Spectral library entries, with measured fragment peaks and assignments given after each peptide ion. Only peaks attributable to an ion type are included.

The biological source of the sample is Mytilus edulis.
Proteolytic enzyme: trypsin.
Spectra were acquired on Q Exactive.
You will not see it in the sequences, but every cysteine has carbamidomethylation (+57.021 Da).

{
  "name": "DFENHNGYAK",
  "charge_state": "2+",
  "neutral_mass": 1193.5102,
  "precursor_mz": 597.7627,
  "mass": [84.045, 84.081, 88.039, 102.055, 110.071, 120.080, 129.102, 130.086, 136.076, 147.113, 218.149, 235.107, 263.101, 438.238, 540.246, 552.274, 803.376, 814.304, 977.377],
  "RelativeIntensity": [212, 668, 67, 90, 398, 484, 999, 460, 453, 618, 320, 908, 206, 67, 74, 99, 104, 96, 101],
  "annotation": ["imm(E-H2O)", "imm(K-NH3)", "a1", "imm(E)", "imm(H)", "imm(F)", "y1-H2O", "y1-NH3", "imm(Y)", "y1", "y2", "a2", "b2", "y4", "y9++", "y5", "y7", "b7", "b8"]
}
Reliability: 0.99

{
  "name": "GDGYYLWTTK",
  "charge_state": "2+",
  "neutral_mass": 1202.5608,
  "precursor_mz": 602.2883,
  "mass": [84.081, 86.097, 88.039, 129.102, 130.086, 136.075, 145.060, 147.112, 159.091, 173.055, 203.101, 230.077, 230.149, 248.160, 249.157, 277.153, 300.169, 349.207, 463.234, 517.276, 535.286, 648.369, 811.432, 974.492, 1031.517],
  "RelativeIntensity": [271, 628, 53, 334, 153, 999, 62, 224, 185, 186, 22, 119, 73, 153, 61, 54, 55, 286, 26, 46, 275, 216, 359, 63, 28],
  "annotation": ["imm(K-NH3)", "imm(L/I)", "imm(D)", "y1-H2O", "y1-NH3", "imm(Y)", "a2", "y1", "imm(W)", "b2", "internal TT", "b3", "y2-H2O", "y2", "internal YL-CO", "internal YL", "internal LW", "y3", "internal YLW", "y4-H2O", "y4", "y5", "y6", "y7", "y8"]
}
Reliability: 0.99